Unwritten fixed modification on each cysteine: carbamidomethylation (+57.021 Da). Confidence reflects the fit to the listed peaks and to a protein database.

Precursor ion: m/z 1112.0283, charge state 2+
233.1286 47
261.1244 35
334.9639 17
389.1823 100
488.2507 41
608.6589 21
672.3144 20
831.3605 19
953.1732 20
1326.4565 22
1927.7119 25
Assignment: M[+15.9949]LAGRDGLSLDGGELFNGDGGR
Match confidence: 60%
Other possibilities: none of these, 40%
Peak assignments: 233.1286 (a2), 261.1244 (b2), 389.1823 (b4), 831.3605 (y17-17^2)

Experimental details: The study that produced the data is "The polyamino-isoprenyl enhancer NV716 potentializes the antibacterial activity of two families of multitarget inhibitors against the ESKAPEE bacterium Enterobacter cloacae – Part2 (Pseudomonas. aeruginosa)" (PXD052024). Sample species: Pseudomonas aeruginosa BWHPSA046. Sample details: strain: PAO1; material: total cell lysate; extract: streptavidin enrichment of desthiobiotin-clicked proteins. Digestion was done with trypsin. The data come from Q Exactive Plus. Peaks come from MaxQuant's processed lists, in which most multiply charged fragments are given as 1+.